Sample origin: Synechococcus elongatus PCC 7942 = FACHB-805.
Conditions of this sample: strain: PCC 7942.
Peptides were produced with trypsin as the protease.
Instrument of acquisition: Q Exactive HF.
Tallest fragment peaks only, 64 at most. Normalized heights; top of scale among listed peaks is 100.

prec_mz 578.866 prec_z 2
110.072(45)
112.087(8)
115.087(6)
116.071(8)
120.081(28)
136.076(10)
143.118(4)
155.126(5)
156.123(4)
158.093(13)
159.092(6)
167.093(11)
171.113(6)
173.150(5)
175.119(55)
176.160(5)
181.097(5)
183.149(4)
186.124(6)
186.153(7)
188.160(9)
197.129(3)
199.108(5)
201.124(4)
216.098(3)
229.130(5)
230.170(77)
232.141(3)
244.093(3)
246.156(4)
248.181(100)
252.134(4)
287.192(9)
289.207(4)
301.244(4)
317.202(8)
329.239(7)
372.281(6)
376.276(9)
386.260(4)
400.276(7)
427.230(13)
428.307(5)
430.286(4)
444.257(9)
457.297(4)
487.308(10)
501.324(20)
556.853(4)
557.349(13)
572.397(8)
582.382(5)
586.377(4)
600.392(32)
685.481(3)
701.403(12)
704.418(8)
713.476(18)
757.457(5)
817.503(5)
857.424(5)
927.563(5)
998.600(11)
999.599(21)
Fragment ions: 175.119 y1, 246.156 y2, 444.257 y4, 757.457 y7, 287.192 b1, 400.276 b2, 501.324 b3, 600.392 b4, 713.476 b5, 158.093 y1-NH3, 229.130 y2-NH3, 427.230 y4-NH3, 582.382 b4-H2O, 372.281 a2, 572.397 a4, 685.481 a5, 112.087 imm(R-NH3), 230.170 intact tag
Possible peptides:
1. [TMT6plex]-GLTVIPTAR (99%)
Calculated mass: 1155.7178 Da; Share of listed intensity explained: 40%; Protein match: Formate-dependent phosphoribosylglycinamide formyltransferase (purT, Q31QP9); Taxon: Synechococcus elongatus